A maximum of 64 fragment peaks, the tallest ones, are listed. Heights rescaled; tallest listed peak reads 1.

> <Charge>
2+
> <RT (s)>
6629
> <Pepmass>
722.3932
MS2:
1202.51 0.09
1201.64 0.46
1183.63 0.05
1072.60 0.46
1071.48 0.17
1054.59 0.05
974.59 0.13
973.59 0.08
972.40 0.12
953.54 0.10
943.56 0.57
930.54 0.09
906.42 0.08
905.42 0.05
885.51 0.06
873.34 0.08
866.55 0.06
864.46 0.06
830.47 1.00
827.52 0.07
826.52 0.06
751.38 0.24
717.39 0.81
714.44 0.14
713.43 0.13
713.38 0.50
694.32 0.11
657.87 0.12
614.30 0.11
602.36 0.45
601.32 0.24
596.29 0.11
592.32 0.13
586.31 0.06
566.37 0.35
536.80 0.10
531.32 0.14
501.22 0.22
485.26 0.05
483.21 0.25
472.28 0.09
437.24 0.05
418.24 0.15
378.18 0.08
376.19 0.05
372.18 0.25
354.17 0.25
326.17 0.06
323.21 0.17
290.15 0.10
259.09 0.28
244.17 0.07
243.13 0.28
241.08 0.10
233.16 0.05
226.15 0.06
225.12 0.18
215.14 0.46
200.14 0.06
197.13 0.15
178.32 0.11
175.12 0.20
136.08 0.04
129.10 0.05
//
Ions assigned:
y1 +R 175.12
y2 +D 290.15
y3 +K 418.24
y4 +L 531.32
y5 +A 602.36
y6 +D 717.39
y7 +L 830.47
y8 +L 943.56
y8++ 472.28
y9 +E 1072.60
y9++ 536.80
y10 +E 1201.64
y10++ 601.32
y11++ +L 657.87
b2 +EL 243.13
b3 +E 372.18
b4 +E 501.22
b5 +L 614.30
y9-H2O 1054.59
y10-H2O 1183.63
y10-H2O++ 592.32
b2-H2O 225.12
b3-H2O 354.17
b4-H2O 483.21
b5-H2O 596.29
a2 215.14
a5 586.31
precursor-H2O++ 713.38
EE-H2O internal 241.08
EE internal 259.09
LEEL internal 485.26
Candidate sequences:
1. ELEELLDALKDR (prob. 90%)
Calculated mass: 1442.7617 Da; Precursor mass error: +7.0 ppm; Bond coverage: 11 of 11; Observed mass: 1442.772 Da; Order not fixed by the main ion series: none
Another precursor seems to contribute: YAEEHGADVVMVLPASYWK (3+, m/z 722.35): y6 751.38, y7 864.46, b8 873.34, b9 972.40, b10 1071.48, b11 1202.51

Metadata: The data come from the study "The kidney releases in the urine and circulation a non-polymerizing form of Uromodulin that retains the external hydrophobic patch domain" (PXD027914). Recorded for this sample: organism: Homo sapiens; method: Orbitrap Fusion Lumos, trypsin digest, EThcD. The digestion used trypsin. Ion dissociation was performed by HCD.